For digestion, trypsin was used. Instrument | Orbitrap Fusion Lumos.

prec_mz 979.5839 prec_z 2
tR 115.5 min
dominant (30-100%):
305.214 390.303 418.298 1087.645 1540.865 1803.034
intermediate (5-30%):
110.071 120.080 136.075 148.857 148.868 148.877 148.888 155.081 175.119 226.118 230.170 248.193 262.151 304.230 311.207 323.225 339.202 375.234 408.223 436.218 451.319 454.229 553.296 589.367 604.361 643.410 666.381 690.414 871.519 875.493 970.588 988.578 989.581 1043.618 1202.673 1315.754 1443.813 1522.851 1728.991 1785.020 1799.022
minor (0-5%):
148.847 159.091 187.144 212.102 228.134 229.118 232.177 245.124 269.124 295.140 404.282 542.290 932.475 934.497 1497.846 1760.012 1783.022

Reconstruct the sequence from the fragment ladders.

In neutral form, the 2+ precursor at m/z 979.5839 has a mass of 1957.153 Da.

y series from the C-terminal end, starting value H2O + H+ (19.018):
y1 175.119: +156.101 = R
y2 262.151: +87.032 = S
y3 375.234: +113.083 = L/I
y5 589.367: +214.133 = a gap that fits L/I + T (order open)
y6 690.414: +101.047 = T
y8 875.493: +185.079 = a gap that fits A + N, or G + Q (order open)
y9 988.578: +113.085 = L/I
y10 1087.645: +99.067 = V
y11 1202.673: +115.028 = D
y12 1315.754: +113.081 = L/I
y(n) 1443.813: +128.059 = a gap that fits Q, or A + G (order open)
y(n) 1540.865: +97.052 = P
Delta mass, final y ion to intact peptide (MH+): 417.30 = L/I with the terminal +304.21

b series, N-terminal end first, starting from the mass of a proton (1.007):
b1 418.298: +417.291 = L/I with the terminal +304.21
b(n) 643.410: +225.112 = a gap that fits P + Q (order open)
b(n) 871.519: +228.109 = a gap that fits D + L/I, or E + V, or M + P (order open)
b(n) 970.588: +99.069 = V

From these steps alone: [+304.2071]-LP{128.059}LDVL{185.079}T{214.133}LSR. L = Leu or Ile.

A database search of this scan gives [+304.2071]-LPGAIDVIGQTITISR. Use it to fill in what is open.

128.059 = GA (calculated 128.059)
185.079 = GQ (calculated 185.080)
214.133 = IT (calculated 214.132)
Whole peptide: calculated 1957.153 Da, measured 1957.153.

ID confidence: 99%
Fragment assignments:
- y(15), 1540.865
- b(1), 418.298
- y(10), 1087.645
- a(1), 390.303
- tag ion, 305.214
- int. PGAID, 454.229
- y(11), 1202.673
- y(1), 175.119
- y(8), 875.493
- y(15)-H2O, 1522.851
- int. PGA, 226.118
- int. PGAIDV, 553.296
- int. PGAI, 339.202
- b(6), 871.519
- y(14), 1443.813
- b(7), 970.588
- b(4), 643.410
- y(2), 262.151
- y(12), 1315.754
- y(5), 589.367
- int. PG, 155.081
- y(6), 690.414
- y(9), 988.578
- y(3), 375.234
- int. ID, 229.118
- y(2)-NH3, 245.124